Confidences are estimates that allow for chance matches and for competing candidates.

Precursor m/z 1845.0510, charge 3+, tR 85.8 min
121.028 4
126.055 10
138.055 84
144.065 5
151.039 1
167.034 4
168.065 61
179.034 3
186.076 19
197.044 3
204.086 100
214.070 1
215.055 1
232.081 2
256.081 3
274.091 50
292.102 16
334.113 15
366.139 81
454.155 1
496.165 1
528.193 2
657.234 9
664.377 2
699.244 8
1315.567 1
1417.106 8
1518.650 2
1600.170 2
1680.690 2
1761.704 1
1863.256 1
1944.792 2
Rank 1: no confident match

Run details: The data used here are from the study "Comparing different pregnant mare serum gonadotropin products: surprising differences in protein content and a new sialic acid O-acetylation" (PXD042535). The sample was obtained from Equus caballus. The study compares the protein composition and the site-specific N-glycosylation of four commercial pregnant mare serum gonadotropin (equine chorionic gonadotropin) products by proteomics. Each product is one run, analysed for protein identification and glycopeptides. Recorded for this sample: material: pregnant mare serum gonadotropin product; product: company D. Digestion enzyme: trypsin. Run on Q Exactive.